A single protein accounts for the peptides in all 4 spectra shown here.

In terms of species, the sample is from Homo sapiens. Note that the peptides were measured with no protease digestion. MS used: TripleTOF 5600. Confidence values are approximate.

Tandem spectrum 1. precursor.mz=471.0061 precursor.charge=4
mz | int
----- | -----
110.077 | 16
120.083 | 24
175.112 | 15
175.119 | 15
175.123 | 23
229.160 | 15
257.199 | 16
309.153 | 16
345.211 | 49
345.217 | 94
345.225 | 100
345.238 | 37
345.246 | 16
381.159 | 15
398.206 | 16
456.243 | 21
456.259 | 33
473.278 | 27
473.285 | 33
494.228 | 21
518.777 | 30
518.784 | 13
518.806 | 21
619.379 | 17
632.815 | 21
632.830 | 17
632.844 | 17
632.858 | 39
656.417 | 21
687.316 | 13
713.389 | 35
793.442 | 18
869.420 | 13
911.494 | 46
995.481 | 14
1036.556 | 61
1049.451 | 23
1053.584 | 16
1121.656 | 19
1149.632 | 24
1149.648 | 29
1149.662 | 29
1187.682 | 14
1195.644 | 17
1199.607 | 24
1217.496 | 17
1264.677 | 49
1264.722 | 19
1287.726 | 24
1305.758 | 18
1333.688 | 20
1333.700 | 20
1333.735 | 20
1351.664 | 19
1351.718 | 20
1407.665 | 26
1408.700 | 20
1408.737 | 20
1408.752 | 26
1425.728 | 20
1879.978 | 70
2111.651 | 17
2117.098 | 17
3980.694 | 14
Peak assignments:
175.12: y1
345.23: y3
473.29: y4
656.42: b6
1036.56: b9
518.78: b9++
1149.65: b10
1264.68: b11
632.84: b11++
1351.72: b12
1408.74: b13
456.26: y4-NH3
1333.69: b12-H2O
1121.66: a10
381.16: internal-HQD
120.08: imm. F
Putative peptide: GPLKFLHQDIDSGQGIR
Est. probability: 0.99

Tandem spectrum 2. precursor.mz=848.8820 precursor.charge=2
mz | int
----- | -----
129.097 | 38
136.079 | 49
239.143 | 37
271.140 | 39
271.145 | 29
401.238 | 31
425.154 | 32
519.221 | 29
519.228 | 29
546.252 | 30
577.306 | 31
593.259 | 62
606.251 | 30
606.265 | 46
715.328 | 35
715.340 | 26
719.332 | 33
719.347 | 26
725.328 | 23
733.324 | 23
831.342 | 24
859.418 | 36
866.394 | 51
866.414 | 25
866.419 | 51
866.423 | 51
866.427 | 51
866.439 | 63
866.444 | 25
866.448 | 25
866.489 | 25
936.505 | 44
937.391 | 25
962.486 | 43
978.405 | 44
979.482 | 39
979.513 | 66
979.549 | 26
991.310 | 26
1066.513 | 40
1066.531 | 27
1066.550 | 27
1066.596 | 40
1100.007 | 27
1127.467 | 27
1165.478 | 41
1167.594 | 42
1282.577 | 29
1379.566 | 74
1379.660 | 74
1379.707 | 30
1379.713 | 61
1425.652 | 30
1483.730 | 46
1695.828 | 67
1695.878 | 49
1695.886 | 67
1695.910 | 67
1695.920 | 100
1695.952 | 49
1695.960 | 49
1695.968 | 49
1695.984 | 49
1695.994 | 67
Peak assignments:
606.27: y5
719.35: y6
866.42: y7
979.51: y8
1066.53: y9
1167.59: y10
1379.66: y12
831.34: b8
978.41: b9
962.49: y8-NH3
Putative peptide: DSDPDTSLFINVCRD
Est. probability: 0.99

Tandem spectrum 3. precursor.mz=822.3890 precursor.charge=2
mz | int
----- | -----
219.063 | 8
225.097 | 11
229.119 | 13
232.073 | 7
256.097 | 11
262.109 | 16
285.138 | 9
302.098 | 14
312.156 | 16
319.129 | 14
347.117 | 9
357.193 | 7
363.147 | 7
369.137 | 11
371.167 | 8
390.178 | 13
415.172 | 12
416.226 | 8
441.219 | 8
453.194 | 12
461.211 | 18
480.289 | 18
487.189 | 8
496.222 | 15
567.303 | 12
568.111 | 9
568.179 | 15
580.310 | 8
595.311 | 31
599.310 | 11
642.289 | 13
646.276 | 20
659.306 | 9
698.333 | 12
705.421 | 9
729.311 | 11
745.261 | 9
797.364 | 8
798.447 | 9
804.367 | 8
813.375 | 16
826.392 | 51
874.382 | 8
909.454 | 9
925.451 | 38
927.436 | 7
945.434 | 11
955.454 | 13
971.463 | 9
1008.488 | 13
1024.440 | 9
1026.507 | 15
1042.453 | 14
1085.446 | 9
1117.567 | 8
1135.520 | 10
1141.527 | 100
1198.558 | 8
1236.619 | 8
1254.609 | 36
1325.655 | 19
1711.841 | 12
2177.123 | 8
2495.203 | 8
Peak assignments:
262.11: y2
319.13: y3
390.18: y4
480.29: b5
595.31: b6
698.33: b7
826.39: b8
925.45: b9
1026.51: b10
1141.53: b11
1254.61: b12
1325.66: b13
302.10: y3-NH3
1008.49: b10-H2O
1236.62: b12-H2O
813.38: p-H2O++
229.12: internal-DL
312.16: internal-PVD
415.17: internal-PVDC
Putative peptide: VPSPVDCQVTDLAGNE
Est. probability: 0.98

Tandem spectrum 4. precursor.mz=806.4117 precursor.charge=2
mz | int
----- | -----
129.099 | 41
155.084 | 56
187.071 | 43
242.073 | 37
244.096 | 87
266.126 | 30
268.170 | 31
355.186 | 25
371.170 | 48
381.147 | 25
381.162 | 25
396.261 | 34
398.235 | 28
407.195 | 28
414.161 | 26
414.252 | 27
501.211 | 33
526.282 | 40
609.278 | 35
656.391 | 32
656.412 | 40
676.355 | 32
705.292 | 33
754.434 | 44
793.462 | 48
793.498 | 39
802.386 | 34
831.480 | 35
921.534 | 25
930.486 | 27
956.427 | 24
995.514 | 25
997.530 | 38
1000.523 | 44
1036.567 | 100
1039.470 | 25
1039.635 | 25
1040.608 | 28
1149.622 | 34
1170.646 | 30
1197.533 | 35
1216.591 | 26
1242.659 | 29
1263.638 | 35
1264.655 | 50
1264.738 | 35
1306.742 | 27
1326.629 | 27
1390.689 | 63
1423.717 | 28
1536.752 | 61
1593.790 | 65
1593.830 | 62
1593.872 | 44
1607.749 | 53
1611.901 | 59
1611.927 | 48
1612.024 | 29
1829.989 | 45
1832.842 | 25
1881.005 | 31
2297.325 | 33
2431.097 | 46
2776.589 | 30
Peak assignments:
956.43: y9
1216.59: y11
155.08: b2
268.17: b3
396.26: b4
656.41: b6
793.46: b7
921.53: b8
1036.57: b9
1149.62: b10
1264.66: b11
676.36: b12++
1536.75: b14
187.07: y2-NH3
244.10: y3-NH3
1326.63: y12-H2O
526.28: b5-NH3
1390.69: b13-H2O
381.15: internal-HQD
Putative peptide: GPLKFLHQDIDSGQG
Est. probability: 0.99

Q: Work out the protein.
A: Cation-independent mannose-6-phosphate receptor (IGF2R, P11717).